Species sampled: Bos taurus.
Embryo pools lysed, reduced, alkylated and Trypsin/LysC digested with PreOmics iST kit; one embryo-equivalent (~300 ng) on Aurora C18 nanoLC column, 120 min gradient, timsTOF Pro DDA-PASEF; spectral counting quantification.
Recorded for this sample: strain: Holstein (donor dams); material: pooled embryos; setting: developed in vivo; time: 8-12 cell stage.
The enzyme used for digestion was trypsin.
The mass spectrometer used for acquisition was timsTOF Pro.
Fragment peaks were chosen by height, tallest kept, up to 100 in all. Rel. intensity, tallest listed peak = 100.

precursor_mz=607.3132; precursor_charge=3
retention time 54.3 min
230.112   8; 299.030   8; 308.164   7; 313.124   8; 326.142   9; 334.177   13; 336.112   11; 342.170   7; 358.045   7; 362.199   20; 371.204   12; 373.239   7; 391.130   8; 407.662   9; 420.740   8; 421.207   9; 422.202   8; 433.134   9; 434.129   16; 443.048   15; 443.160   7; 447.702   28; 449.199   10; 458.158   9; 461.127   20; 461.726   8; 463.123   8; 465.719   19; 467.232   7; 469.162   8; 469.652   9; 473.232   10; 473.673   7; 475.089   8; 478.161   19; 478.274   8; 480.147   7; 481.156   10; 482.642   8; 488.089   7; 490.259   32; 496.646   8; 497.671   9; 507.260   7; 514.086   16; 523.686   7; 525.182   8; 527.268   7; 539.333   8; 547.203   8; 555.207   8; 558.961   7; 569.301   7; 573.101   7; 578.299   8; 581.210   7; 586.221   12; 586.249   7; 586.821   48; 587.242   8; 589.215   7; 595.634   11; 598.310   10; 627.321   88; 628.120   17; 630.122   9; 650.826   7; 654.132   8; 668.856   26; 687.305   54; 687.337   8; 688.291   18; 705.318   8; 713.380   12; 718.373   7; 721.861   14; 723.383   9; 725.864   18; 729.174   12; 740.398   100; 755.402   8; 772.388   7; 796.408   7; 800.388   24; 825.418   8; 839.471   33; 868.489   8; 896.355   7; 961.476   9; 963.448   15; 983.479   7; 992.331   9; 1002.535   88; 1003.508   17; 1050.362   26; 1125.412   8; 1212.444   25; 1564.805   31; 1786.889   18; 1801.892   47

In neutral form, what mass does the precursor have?
The neutral mass is 1818.918 Da, from (m/z − 1.00728) × 3.

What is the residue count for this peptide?
Its length is 16 residues.

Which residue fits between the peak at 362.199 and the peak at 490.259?
A residue mass of 128.059, that of glutamine (Q), matches the observed gap of 128.060.

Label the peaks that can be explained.
362.199 [y4], 490.259 [y5], 627.321 [y6], 740.398 [y7], 839.471 [y8], 1002.535 [y9], 586.821 [y11(2+)], 725.864 [y13(2+)], 705.318 [b6], 473.232 [y5-17], 723.383 [y7-17], 578.299 [y11-17(2+)], 467.232 [b4-18], 687.305 [b6-18], 688.291 [b6-17], 800.388 [b7-18], 963.448 [b8-18], 334.177 [internal-YGI], 449.199 [internal-LDYG], 478.274 [internal-VIHQ]

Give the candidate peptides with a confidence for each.
QQLDYGIYVIHQAGSK, probability 0.99

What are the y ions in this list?
y4, y5, y6, y7, y8, y9, y11 and y13.

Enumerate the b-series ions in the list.
b6.

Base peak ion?
The peak at m/z 740.398 belongs to y7, i.e. the last 7 residues (IHQAGSK), charge 1+.

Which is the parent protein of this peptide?
Beta-1,4-galactosyltransferase (B4GALT4, F6RH18), residues 151 to 166.